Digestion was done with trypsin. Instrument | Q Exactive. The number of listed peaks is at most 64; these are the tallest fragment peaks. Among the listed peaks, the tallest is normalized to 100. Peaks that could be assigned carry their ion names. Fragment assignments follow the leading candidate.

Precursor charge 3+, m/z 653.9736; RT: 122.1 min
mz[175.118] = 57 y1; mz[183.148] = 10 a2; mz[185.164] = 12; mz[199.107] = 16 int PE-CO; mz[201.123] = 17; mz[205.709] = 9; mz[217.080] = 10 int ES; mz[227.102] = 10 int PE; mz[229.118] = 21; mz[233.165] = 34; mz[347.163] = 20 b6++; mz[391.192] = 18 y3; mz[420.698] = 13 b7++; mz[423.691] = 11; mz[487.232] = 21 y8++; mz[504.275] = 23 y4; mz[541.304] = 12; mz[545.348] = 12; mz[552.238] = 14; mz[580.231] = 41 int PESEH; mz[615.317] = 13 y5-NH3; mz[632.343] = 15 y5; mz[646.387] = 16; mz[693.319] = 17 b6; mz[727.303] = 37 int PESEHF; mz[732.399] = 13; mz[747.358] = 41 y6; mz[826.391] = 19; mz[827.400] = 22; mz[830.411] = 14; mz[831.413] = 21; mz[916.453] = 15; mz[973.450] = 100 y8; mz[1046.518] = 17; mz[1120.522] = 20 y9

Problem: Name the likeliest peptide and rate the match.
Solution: LPESEHFFPEDQITDR - secure

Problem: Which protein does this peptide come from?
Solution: GTPase Era (era, Q9XCX8), residues 179 to 194.

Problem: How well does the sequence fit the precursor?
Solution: Theoretical m/z 653.9743; mass error -1.0 ppm.

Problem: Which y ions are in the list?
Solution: y1, y3, y4, y5, y6, y8 and y9.

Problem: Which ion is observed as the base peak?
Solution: The ion y8 gives the peak at m/z 973.450; it corresponds to the last 8 residues (PEDQITDR), charge 1+.